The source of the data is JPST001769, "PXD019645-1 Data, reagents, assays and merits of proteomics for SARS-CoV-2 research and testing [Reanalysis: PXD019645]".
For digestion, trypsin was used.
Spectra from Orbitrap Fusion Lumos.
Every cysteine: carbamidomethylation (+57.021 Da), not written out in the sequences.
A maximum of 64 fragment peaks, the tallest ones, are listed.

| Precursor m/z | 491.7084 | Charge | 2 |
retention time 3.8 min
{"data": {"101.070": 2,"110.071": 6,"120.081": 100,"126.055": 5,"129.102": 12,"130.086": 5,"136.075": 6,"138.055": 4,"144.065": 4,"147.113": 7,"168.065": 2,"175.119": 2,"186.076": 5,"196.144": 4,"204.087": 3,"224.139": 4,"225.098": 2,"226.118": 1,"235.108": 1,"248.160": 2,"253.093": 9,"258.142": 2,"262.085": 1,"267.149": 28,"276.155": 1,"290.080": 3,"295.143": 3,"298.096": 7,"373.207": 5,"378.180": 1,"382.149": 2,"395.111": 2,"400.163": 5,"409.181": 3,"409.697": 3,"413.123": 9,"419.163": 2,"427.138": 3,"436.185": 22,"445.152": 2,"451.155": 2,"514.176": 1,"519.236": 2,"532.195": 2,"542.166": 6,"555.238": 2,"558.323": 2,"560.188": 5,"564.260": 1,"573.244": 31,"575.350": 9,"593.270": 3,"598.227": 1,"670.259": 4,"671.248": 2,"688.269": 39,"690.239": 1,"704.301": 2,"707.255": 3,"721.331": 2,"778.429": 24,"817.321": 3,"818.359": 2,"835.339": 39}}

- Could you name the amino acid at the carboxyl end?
  Lysine (K)

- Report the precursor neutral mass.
  981.402 Da, i.e. (m/z − 1.00728) × 2.

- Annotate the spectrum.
  y1 +K 147.113; y2 +E 276.155; y3 +C 436.185; y4 +H 573.244; y5 +D 688.269; y6 +F 835.339; b2 +FF 295.143; b5 +DHC 707.255; y1-H2O 129.102; y1-NH3 130.086; y2-H2O 258.142; y3-NH3 419.163; y4-H2O 555.238; y5-H2O 670.259; y5-NH3 671.248; y6-H2O 817.321; a2 267.149; int DH-CO 225.098; int DH 253.093; int CE-CO 262.085; int CE 290.080; int HC 298.096; int FDH 400.163; int DHC 413.123; int HCE 427.138; int DHCE 542.166; int FDHC 560.188; immonium H 110.071; immonium F 120.081

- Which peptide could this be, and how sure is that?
  FFDHCEK
Estimated confidence: 99%
Could also be: none

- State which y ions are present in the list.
  y1, y2, y3, y4, y5 and y6.